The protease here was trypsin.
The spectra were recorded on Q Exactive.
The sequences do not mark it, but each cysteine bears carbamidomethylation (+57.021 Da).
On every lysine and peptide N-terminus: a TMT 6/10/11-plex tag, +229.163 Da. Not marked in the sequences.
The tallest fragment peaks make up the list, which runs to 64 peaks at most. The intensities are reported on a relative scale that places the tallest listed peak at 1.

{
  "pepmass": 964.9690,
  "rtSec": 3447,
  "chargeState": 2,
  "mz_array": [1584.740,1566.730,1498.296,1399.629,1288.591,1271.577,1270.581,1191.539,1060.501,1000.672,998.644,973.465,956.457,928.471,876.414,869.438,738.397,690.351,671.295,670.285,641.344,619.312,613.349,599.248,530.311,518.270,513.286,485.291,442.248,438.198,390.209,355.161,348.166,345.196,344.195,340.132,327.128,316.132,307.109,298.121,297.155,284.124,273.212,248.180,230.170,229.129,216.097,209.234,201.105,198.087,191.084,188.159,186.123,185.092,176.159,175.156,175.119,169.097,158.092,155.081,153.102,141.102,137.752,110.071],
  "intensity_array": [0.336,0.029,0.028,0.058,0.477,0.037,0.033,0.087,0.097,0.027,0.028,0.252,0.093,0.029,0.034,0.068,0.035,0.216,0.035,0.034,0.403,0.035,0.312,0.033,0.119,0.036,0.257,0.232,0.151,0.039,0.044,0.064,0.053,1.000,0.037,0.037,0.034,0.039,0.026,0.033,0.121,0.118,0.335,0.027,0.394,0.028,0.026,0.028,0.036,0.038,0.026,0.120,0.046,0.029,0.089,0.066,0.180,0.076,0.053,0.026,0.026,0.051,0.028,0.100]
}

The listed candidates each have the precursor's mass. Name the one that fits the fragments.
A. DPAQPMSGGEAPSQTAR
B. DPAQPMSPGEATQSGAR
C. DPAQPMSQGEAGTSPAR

B (DPAQPMSPGEATQSGAR). Counting the matched b and y ions gives 14 for A, 17 for B and 14 for C.

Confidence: high, 99%
Annotated peaks:
int PA-CO: 141.102
int PG: 155.081
y1-NH3: 158.092
int PA: 169.097
y1: 175.119
int SP: 185.092
int QS-H2O: 198.087
int QS: 216.097
y2-NH3: 229.129
whole tag: 230.170
int PGE: 284.124
int PAQ: 297.155
int PMS-H2O: 298.121
int PMS: 316.132
b1: 345.196
int PGEA: 355.161
y4: 390.209
b2: 442.248
a3: 485.291
b3: 513.286
y5: 518.270
int PMSPGE: 599.248
a4: 613.349
y6: 619.312
b4: 641.344
y7: 690.351
b5: 738.397
b6: 869.438
y9: 876.414
y10: 973.465
y11: 1060.501
y12: 1191.539
y13-H2O: 1270.581
y13-H2O iso1: 1271.577
y13: 1288.591
y14-NH3: 1399.629
y16-H2O: 1566.730
y16: 1584.740